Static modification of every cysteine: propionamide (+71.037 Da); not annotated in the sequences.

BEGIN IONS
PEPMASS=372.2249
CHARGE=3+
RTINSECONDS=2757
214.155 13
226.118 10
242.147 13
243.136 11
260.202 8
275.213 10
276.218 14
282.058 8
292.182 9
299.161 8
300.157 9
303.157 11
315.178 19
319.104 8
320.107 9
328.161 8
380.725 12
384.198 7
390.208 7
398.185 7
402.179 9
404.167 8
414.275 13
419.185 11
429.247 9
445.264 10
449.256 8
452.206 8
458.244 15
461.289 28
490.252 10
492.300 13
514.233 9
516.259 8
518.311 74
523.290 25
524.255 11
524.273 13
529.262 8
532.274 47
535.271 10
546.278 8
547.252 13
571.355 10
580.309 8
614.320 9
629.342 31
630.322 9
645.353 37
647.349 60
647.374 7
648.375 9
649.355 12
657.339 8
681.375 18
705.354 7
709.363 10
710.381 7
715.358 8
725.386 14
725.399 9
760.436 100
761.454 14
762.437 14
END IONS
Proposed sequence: IQILEGWKK 99%
PTMs: none
Molecular formula: C53H87N13O13
Matched intensity: 39%
Backbone bonds with an ion: 6 of 8
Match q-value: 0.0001
Protein: NAD(P)H dehydrogenase [quinone] 1 (NQO1, P15559)
Organism: Homo sapiens
Measured neutral mass: 1113.653 Da
Residues the ladder does not order: I1-Q2
Assignments: a2 = 214.155, b2 = 242.147, y2 = 275.213, int LEG = 300.157, y5-18^2+ = 315.178, y6^2+ = 380.725, y3 = 461.289, y4 = 518.311, y5-18 = 629.342, y5-17 = 630.322, y5 = 647.349, y6 = 760.436

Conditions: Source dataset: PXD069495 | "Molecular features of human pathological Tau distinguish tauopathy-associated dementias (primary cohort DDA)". The analysed material came from Homo sapiens. Experimental condition: material: cerebral cortex; clinical group: Alzheimer disease; extract: sarkosyl-insoluble fraction. The digestion used trypsin. The instrument used was timsTOF Pro.